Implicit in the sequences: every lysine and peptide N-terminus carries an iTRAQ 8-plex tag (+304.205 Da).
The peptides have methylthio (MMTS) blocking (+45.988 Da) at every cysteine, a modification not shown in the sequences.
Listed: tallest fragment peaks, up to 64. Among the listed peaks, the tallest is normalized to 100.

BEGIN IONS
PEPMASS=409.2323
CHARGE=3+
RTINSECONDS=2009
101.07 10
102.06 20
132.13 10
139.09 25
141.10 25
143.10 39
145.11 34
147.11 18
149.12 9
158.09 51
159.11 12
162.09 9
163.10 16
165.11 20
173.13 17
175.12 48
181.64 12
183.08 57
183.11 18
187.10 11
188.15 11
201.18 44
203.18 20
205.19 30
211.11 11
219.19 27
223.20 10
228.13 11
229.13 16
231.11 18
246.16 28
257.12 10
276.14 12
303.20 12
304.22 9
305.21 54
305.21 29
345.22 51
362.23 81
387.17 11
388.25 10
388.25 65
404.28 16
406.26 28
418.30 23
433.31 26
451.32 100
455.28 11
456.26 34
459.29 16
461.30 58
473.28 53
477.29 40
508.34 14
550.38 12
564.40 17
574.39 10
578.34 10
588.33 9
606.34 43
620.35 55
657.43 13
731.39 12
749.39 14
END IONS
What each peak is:
175.12,y1 +R
246.16,y2 +A
345.22,y3 +V
473.28,y4 +Q
620.35,y5 +F
749.39,y6 +E
406.26,b1 +T
477.29,b2 +A
606.34,b3 +E
229.13,y2-NH3
455.28,y4-H2O
456.26,y4-NH3
731.39,y6-H2O
459.29,b2-H2O
588.33,b3-H2O
578.34,a3
102.06,imm(E)
305.21,whole tag
ID: TAEFQVAR 99%
Mods: only the fixed ones; Elemental formula: C47[13C]7H88N15[15N]O16; Theoretical neutral mass: 1224.6769 Da; Intensity explained: 31%; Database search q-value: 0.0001; From protein: Phenylalanine--tRNA ligase beta subunit (FARSB, Q9NSD9); Observed mass: 1224.675 Da; Order taken from the database: none

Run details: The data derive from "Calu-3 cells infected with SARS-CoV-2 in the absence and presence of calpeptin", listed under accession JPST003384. organism=Homo sapiens. Conditions of this sample: strain: Calu-3; material: cells. Proteins were digested with trypsin. The spectra were recorded on TripleTOF 5600.